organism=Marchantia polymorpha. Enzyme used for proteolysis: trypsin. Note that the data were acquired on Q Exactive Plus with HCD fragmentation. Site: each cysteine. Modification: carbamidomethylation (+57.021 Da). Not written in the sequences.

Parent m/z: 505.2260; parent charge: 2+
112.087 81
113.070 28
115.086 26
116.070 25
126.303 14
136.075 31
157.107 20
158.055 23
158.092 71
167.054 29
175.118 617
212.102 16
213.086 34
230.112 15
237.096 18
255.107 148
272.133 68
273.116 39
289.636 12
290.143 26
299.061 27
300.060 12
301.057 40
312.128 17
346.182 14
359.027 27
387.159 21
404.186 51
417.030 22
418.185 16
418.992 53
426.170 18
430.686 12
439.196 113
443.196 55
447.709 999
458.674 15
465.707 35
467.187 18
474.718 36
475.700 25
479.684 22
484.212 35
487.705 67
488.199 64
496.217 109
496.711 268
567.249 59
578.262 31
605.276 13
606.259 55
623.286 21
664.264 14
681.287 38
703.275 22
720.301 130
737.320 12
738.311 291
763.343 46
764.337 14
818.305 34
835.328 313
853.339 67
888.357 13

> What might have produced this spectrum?
DRGNYNDR
Assignment confidence: high
Also possible: none close

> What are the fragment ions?
112.087 is immonium R-NH3, 136.075 is immonium Y, 157.107 is y1-H2O, 158.092 is y1-NH3, 175.118 is y1, 255.107 is b2-NH3, 272.133 is b2, 273.116 is y2-NH3, 290.143 is y2, 312.128 is b3-NH3, 387.159 is y3-NH3, 404.186 is y3, 426.170 is b4-NH3, 439.196 is y7-NH3++, 443.196 is b4, 447.709 is y7++, 496.217 is p-H2O++, 496.711 is p-NH3++, 567.249 is y4, 578.262 is a5, 606.259 is b5, 664.264 is y5-NH3, 681.287 is y5, 703.275 is b6-NH3, 720.301 is b6, 738.311 is y6, 818.305 is b7-NH3, 835.328 is b7

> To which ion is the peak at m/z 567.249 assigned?
That peak, m/z 567.249, is y4: the last 4 residues (YNDR), charge 1+.

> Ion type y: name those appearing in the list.
y1, y2, y3, y4, y5, y6 and y7.

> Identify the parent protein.
Hyaluronan/mRNA-binding protein domain-containing protein (AXG93_402s1140, A0A176WDL4), residues 148 to 155 (other genes whose proteins hold it: 2).

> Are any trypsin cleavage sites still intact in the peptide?
After R2; 1 in total.